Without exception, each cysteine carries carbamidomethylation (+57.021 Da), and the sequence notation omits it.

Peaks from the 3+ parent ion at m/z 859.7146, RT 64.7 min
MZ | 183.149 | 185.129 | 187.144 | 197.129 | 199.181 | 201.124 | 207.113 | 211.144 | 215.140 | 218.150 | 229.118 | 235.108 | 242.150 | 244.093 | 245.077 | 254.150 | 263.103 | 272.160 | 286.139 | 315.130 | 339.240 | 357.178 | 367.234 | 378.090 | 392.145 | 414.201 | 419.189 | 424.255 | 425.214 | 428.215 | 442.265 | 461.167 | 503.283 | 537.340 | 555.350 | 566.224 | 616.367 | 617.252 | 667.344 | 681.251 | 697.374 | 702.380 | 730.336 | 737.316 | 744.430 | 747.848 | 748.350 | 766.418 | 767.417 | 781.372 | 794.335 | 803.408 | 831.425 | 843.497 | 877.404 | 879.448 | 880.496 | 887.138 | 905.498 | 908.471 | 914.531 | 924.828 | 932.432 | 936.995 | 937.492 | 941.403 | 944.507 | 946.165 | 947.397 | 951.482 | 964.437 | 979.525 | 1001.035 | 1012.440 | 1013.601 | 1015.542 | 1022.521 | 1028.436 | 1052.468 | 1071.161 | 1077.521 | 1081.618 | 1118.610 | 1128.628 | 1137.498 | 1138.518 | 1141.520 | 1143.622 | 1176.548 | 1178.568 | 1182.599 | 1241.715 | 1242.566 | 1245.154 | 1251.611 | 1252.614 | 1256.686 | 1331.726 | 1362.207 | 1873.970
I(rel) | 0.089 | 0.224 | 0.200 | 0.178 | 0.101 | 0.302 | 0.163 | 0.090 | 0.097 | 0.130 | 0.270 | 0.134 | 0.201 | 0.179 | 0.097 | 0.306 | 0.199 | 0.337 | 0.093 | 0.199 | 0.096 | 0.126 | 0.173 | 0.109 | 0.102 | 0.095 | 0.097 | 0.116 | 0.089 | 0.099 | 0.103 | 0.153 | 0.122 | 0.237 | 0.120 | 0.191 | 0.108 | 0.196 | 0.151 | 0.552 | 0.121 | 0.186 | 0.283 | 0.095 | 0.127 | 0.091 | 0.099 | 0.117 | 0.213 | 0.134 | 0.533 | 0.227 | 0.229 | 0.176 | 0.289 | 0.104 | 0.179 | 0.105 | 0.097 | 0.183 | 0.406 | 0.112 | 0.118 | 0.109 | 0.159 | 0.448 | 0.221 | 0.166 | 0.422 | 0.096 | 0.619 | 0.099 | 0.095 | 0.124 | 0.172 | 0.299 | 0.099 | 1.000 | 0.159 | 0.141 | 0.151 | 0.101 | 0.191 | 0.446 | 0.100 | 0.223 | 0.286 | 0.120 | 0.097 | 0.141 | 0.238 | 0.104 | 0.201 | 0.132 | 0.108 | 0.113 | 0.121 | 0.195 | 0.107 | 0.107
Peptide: VATIGLCGCWGCTLSFLDM[+15.9949]DER (0.99)
PTMs: oxidation on M19 | Formula: C108H169N29O36S4 | Mass error: +2.0 ppm | Bonds covered: 12 of 21 | Neutral mass: 2576.122 Da
Explained peaks:
mz,ion
419.189,y3
566.224,y4
681.251,y5
794.335,y6
941.403,y7
1028.436,y8
1141.520,y9
1242.566,y10
272.160,b3
442.265,b5
555.350,b6
932.432,b9
617.252,y5-CH4SO
730.336,y6-CH4SO
877.404,y7-CH4SO
964.437,y8-CH4SO
1077.521,y9-CH4SO
1178.568,y10-CH4SO
254.150,b3-H2O
367.234,b4-H2O
424.255,b5-H2O
537.340,b6-H2O
697.374,b7-H2O
378.090,int CGC

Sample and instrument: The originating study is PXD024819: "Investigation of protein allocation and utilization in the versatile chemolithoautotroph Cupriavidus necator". The sample under study is from Cupriavidus necator H16. Experimental condition: strain: H16 (DSM 428); genome: GCA_000009285.2; material: whole cells; setting: chemostat steady state; medium: minimal medium, ammonium limitation (fructose carbon source); dilution rate: 0.25 per hour. Cleavage enzyme: trypsin. Recorded with HCD fragmentation (instrument: Q Exactive HF).